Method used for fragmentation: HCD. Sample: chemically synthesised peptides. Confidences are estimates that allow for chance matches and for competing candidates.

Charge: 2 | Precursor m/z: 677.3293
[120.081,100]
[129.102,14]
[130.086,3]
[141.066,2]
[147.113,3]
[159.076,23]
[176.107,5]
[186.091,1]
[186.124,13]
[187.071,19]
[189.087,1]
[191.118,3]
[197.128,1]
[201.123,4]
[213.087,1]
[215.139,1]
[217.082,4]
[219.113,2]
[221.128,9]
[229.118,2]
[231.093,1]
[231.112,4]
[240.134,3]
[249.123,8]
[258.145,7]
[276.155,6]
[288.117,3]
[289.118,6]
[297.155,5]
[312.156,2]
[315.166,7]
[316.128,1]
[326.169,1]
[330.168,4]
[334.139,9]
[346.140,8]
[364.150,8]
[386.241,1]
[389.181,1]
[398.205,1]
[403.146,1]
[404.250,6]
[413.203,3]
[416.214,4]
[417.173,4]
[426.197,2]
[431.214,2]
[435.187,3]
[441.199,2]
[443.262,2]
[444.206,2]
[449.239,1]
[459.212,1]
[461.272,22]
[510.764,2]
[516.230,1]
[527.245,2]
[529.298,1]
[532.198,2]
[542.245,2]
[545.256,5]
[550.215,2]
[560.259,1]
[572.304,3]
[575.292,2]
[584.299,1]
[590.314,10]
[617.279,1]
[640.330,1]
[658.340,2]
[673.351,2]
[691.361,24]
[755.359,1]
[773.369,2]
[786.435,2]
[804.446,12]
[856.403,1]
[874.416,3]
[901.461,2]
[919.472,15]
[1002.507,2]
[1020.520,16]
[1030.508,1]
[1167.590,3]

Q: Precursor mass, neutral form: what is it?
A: Multiplying (m/z − 1.00728) by 2 gives a neutral mass of 1352.644 Da.

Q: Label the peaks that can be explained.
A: 147.113 -> y1 +K, 276.155 -> y2 +E, 404.250 -> y3 +K, 461.272 -> y4 +G, 590.314 -> y5 +E, 691.361 -> y6 +T, 804.446 -> y7 +I, 919.472 -> y8 +D, 1020.520 -> y9 +T, 510.764 -> y9++, 1167.590 -> y10 +F, 584.299 -> y10++, 187.071 -> b2 +DA, 334.139 -> b3 +F, 435.187 -> b4 +T, 550.215 -> b5 +D, 129.102 -> y1-H2O, 130.086 -> y1-NH3, 258.145 -> y2-H2O, 386.241 -> y3-H2O, 443.262 -> y4-H2O, 572.304 -> y5-H2O, 673.351 -> y6-H2O, 786.435 -> y7-H2O, 901.461 -> y8-H2O, 1002.507 -> y9-H2O, 575.292 -> y10-H2O++, 316.128 -> b3-H2O, 417.173 -> b4-H2O, 532.198 -> b5-H2O, 159.076 -> a2, 186.124 -> internal GK, 189.087 -> internal TD-CO, 191.118 -> internal AF-CO, 197.128 -> internal IT-H2O, 201.123 -> internal DI-CO, 215.139 -> internal IT, 217.082 -> internal TD, 219.113 -> internal AF, 221.128 -> internal FT-CO, 229.118 -> internal DI, 231.112 -> internal FT-H2O, 249.123 -> internal FT, 288.117 -> internal TEG, 297.155 -> internal EGK-H2O, 312.156 -> internal TDI-H2O, 315.166 -> internal EGK, 330.168 -> internal TDI, 346.140 -> internal FTD-H2O, 364.150 -> internal FTD, 416.214 -> internal TEGK, 431.214 -> internal TDIT, 444.206 -> internal EGKE, 459.212 -> internal DITE, 120.081 -> Imm-F

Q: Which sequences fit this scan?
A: DAFTDITEGKEK
Chance of being right: 0.99

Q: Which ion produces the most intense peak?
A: m/z 120.081 = Imm-F; the immonium ion of phenylalanine.

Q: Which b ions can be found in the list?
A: b2, b3, b4 and b5.

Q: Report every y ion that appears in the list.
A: y1, y2, y3, y4, y5, y6, y7, y8, y9 and y10.